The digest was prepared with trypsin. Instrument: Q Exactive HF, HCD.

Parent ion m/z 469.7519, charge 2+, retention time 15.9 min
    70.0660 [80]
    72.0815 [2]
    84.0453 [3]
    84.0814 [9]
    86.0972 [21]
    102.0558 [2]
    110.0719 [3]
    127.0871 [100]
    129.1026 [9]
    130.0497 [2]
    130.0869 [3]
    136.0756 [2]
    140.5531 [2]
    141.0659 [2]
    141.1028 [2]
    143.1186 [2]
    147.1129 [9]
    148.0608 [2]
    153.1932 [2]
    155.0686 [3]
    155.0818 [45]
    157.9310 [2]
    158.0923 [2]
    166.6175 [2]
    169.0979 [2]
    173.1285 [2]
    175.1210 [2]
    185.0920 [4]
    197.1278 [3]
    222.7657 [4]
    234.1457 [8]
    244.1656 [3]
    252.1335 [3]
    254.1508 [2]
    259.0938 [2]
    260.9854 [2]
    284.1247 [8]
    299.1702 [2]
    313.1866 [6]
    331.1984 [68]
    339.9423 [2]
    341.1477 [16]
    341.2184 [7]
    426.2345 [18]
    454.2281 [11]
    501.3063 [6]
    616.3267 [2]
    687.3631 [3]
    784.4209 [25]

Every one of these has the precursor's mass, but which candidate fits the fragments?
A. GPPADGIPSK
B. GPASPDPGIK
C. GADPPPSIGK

Answer A: GPPADGIPSK. Compare the matched b and y ions: 9 for A, 3 for B and 3 for C.

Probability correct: 99%
Interpreted peaks:
147.1129 → y1 +K
234.1457 → y2 +S
331.1984 → y3 +P
501.3063 → y5 +GI
616.3267 → y6 +D
687.3631 → y7 +A
784.4209 → y8 +P
155.0818 → b2 +GP
252.1335 → b3 +P
129.1026 → y1-H2O
130.0869 → y1-NH3
313.1866 → y3-H2O
127.0871 → a2
141.1028 → int PA-CO
169.0979 → int PA
185.0920 → int PS
284.1247 → int PAD
341.1477 → int PADG
454.2281 → int PADGI
70.0660 → imm. P
84.0814 → imm. K-NH3
86.0972 → imm. L/I